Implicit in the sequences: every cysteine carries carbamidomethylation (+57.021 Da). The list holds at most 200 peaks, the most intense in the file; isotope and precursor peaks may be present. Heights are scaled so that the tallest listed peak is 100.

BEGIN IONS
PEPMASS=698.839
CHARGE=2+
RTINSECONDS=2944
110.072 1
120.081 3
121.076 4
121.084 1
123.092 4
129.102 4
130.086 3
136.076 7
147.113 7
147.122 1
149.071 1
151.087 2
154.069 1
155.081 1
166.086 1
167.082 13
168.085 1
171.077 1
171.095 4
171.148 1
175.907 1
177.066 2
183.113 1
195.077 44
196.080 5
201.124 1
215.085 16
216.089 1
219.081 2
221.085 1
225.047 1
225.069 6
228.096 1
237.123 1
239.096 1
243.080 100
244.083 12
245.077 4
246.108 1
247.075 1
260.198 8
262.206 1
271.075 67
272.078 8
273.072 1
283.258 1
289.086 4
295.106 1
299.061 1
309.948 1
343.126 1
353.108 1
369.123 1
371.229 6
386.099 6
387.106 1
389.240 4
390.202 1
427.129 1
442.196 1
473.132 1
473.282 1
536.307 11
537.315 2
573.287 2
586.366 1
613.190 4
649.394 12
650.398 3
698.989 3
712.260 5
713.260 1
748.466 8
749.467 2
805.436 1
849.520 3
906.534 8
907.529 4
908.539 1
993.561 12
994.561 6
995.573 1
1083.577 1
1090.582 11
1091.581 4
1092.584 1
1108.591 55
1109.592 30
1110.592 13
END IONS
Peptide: (+42.01)-DMDSGTVLFEIK (0.99)
Mods: acetylation on the N-terminus
Formula: C61H97N13O22S
Monoisotopic mass: 1395.6592 Da
Intensity explained: 53%
Source protein: Protein unc-119 homolog A (UNC119, Q13432)
Position in protein: 95-106
Species: Homo sapiens
Fragment matches:
  120.081 immonium F
  121.084 immonium F iso1
  129.102 y(1)-18
  130.086 y(1)-17
  147.113 y(1)
  183.113 internal-TV-18
  201.124 internal-TV
  219.081 internal-MD-28
  246.108 internal-SGT
  247.075 internal-MD
  260.198 y(2)
  271.075 b(2)-18
  272.078 b(2)-18 iso1
  289.086 b(2)
  371.229 y(3)-18
  386.099 b(3)-18
  387.106 b(3)-18 iso1
  389.240 y(3)
  390.202 internal-LFE
  473.132 b(4)-18
  536.307 y(4)
  537.315 y(4) iso1
  649.394 y(5)
  650.398 y(5) iso1
  748.466 y(6)
  749.467 y(6) iso1
  849.520 y(7)
  906.534 y(8)
  993.561 y(9)
  994.561 y(9) iso1
  995.573 y(9) iso2
  1090.582 y(10)-18
  1091.581 y(10)-18 iso1
  1092.584 y(10)-18 iso2
  1108.591 y(10)
  1109.592 y(10) iso1
  1110.592 y(10) iso2

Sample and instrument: Sample source (organism): Homo sapiens. The peptides result from digestion with trypsin. Method used for fragmentation: HCD.